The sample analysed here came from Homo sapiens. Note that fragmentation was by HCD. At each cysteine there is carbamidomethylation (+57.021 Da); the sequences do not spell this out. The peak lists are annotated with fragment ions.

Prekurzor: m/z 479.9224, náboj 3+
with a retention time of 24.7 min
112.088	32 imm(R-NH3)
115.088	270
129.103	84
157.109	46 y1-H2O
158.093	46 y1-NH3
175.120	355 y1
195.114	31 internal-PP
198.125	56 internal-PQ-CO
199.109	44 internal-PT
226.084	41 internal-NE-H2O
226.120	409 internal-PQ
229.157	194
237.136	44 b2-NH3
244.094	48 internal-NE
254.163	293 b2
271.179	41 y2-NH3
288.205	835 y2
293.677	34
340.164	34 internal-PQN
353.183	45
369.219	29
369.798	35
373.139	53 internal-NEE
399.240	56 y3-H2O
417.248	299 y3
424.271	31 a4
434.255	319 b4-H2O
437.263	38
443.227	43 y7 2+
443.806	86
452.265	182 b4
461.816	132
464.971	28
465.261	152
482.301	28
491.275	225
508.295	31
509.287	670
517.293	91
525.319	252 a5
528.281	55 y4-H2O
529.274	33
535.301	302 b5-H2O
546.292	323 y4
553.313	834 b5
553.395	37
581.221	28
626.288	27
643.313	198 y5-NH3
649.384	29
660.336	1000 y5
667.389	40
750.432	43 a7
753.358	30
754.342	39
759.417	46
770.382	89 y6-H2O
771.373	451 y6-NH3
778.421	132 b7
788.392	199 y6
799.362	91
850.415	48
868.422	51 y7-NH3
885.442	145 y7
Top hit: RPPTTPQNEEIR (prob. 99%)
Modified residues: none
Calculated mass: 1436.7372 Da
Error: +5.7 ppm
Matched intensity: 74%
Measured neutral mass: 1436.745 Da
Order not fixed by the main ion series: R1-P2, P3-T4